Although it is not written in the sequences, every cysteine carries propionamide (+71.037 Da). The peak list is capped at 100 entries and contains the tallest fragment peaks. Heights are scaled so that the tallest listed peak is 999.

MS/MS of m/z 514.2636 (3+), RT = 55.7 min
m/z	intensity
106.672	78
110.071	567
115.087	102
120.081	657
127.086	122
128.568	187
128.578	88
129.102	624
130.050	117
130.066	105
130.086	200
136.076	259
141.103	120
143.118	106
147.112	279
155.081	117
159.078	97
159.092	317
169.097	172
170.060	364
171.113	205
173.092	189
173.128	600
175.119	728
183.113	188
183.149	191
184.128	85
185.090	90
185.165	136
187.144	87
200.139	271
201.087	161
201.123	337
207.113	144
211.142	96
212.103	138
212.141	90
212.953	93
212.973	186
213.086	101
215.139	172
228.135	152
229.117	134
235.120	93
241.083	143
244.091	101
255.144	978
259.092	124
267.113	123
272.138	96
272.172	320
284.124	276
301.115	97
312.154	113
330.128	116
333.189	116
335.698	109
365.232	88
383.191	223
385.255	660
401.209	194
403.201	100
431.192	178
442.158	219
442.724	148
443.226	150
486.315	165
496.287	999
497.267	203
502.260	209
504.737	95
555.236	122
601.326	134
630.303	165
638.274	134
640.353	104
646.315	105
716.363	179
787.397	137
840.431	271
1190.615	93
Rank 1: AEEITIPADVTPER, 0.90
Modified residues: none
Molecular formula: C66H109N17O25
Theoretical neutral mass: 1539.7781 Da
Explained intensity: 14%
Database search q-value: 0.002
Fragment ions:
  175.12 y1
  502.26 y4
  401.21 y3
  173.09 a2
  716.36 y6
  201.09 b2
  443.23 y8(2+) iso1
  442.72 y8(2+)
  787.40 y7
  601.33 y5
  330.13 b3

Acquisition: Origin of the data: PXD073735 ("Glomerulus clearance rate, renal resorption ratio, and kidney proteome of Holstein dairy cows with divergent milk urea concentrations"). This sample is of Bos taurus origin. Conditions of this sample: strain: German Holstein; material: kidney cortex and medulla; medium: total mixed ration, 15% crude protein. The proteins had been digested by trypsin. MS instrument: Q Exactive HF.